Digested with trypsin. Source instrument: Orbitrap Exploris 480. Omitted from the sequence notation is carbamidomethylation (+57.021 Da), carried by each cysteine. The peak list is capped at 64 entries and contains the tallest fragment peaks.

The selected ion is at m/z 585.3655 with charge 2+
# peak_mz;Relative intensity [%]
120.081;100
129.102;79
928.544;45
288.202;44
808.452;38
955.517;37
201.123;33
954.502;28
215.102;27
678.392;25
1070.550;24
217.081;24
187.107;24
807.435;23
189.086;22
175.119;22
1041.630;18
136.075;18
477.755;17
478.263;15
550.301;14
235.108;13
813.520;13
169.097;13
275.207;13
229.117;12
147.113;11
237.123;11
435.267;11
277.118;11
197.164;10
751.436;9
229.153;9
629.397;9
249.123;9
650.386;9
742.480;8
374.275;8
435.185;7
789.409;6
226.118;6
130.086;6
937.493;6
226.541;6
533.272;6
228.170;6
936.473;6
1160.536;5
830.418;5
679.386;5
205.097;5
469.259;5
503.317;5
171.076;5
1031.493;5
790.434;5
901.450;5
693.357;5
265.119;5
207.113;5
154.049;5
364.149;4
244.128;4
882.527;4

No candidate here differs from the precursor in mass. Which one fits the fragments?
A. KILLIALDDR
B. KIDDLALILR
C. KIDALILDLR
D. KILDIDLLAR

The peptide is KIDALILDLR (C). Number of matched b and y ions: 3 for A, 6 for B, 8 for C and 3 for D.

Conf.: 99%
What each peak is:
- y1, 175.119
- y2, 288.202
- y5, 629.397
- y6, 742.480
- y7, 813.520
- b8, 882.527
- y8, 928.544
- y9, 1041.630